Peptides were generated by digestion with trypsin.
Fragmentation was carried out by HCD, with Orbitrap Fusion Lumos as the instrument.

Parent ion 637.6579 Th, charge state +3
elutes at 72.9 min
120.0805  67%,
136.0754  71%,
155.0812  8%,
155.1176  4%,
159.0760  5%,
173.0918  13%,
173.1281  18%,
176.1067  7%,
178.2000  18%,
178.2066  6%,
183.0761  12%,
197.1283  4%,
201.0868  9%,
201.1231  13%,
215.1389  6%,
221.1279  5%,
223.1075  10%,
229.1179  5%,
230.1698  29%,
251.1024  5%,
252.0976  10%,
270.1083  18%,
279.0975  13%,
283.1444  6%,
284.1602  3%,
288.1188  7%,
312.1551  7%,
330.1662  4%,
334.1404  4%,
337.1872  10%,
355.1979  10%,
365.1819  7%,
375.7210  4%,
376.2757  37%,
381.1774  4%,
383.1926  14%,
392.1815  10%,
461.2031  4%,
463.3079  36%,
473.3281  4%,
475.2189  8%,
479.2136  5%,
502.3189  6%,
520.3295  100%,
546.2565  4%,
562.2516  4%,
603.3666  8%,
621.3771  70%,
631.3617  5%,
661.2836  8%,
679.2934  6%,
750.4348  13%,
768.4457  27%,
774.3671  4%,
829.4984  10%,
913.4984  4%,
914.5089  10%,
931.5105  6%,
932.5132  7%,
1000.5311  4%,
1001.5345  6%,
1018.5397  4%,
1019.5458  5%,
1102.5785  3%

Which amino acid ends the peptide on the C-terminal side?
K, lysine.

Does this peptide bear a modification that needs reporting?
Yes; a TMT 6/10/11-plex tag on K15.

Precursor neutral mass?
(m/z − 1.00728) × 3 = 1909.952 Da.

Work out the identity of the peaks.
immonium F 120.0805
immonium Y 136.0754
int AS 159.0760
a(2) 173.0918
int SI-CO 173.1281
b(2)-H2O 183.0761
int LT-H2O 197.1283
b(2) 201.0868
int SI 201.1231
int LT 215.1389
int SY-CO 223.1075
int DL 229.1179
tag ion 230.1698
int SY 251.1024
b(3)-H2O 270.1083
int YD 279.0975
b(3) 288.1188
int DLT-H2O 312.1551
int DLT 330.1662
y(5)-H2O^2+ 375.7210
y(1) 376.2757
b(4)-H2O 383.1926
int IYD 392.1815
y(2) 463.3079
int SIYD 479.2136
y(3)-H2O 502.3189
y(3) 520.3295
b(5)-H2O 546.2565
y(4)-H2O 603.3666
y(4) 621.3771
b(6)-H2O 661.2836
b(6) 679.2934
y(5)-H2O 750.4348
y(5) 768.4457
b(7)-H2O 774.3671
y(6)-H2O 913.4984
y(6) 931.5105
y(6) 13C 932.5132
y(7)-H2O 1000.5311
y(7) 1018.5397
y(7) 13C 1019.5458

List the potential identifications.
EASIYDLTSYFTGSK[TMT6plex]
Probability correct: 0.99

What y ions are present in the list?
y1, y2, y3, y4, y5, y6 and y7.

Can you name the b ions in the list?
b2, b3 and b6.